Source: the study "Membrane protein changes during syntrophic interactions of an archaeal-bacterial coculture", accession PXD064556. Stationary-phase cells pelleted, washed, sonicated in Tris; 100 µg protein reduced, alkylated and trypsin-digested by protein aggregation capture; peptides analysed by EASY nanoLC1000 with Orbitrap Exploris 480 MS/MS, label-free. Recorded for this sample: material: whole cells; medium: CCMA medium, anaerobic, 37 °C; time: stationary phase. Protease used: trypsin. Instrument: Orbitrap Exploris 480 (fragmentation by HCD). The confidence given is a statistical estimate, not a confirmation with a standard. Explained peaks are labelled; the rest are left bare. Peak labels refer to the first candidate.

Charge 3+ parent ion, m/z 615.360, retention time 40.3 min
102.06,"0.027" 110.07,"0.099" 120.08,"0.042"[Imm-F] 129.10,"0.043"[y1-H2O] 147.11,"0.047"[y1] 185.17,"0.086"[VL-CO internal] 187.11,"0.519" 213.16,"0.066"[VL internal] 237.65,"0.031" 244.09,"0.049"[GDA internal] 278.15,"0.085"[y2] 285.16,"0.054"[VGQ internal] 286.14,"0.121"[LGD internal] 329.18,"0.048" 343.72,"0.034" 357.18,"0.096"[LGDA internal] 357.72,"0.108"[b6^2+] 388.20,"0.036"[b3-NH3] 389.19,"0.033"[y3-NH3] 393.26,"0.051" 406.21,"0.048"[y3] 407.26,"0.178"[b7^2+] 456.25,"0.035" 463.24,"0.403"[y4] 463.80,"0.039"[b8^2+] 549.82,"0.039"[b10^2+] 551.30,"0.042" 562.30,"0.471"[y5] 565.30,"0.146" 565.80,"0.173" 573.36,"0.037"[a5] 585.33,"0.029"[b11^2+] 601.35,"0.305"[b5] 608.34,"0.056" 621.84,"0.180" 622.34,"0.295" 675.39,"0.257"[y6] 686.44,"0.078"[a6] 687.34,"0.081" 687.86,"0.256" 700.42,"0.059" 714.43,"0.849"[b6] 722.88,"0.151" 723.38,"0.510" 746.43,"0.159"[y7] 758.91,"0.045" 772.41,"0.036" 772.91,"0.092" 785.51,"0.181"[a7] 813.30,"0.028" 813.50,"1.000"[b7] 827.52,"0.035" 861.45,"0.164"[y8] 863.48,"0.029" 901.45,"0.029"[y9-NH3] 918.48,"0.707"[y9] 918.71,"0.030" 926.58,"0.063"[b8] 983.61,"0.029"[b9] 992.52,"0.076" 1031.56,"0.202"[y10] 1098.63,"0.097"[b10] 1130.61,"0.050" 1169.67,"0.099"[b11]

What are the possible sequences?
FRTPVLVLGDAIVGQMK
Estimated confidence: very high